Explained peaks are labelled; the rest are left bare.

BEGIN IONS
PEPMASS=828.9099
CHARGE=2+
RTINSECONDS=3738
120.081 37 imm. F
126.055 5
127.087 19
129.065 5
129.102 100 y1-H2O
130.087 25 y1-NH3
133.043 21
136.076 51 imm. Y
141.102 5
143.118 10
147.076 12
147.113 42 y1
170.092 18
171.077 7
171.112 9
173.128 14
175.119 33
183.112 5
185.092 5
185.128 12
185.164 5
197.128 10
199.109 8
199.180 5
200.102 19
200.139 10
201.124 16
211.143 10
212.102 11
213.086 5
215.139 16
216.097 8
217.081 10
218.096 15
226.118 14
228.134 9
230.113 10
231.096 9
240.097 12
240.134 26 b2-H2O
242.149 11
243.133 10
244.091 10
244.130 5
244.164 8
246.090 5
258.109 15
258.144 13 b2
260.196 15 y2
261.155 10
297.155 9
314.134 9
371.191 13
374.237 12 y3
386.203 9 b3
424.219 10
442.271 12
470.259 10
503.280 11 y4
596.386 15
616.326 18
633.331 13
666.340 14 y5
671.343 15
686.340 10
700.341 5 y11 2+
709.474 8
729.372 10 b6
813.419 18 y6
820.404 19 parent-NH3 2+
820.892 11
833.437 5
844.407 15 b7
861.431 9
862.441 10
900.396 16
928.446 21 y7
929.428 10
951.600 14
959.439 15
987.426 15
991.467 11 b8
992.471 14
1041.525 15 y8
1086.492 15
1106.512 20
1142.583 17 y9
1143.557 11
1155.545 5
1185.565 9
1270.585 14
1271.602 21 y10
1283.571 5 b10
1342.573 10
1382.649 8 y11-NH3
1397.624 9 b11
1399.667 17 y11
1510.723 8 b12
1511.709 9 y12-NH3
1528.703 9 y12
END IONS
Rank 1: KEQETIDFYENLK
Conf.: 0.99
Chemical formula: C74H113N17O26 | Calculated mass: 1655.8043 Da | Mass error: +0.6 ppm | Intensity explained: 42% | Bond coverage: 12 of 12 | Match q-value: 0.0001 | Species: Giardia intestinalis | Neutral mass: 1655.805 Da

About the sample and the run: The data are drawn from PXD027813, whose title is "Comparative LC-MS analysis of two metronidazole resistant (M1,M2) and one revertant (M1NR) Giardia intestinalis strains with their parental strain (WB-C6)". Sample from Giardia lamblia ATCC 50803. Experimental condition: material: trophozoite cells; medium: TYI-S-33; strain: WB-C6; genotype: parental, metronidazole sensitive. Digestion of the proteins employed trypsin. Acquisition details: instrument Q Exactive Plus, fragmentation HCD.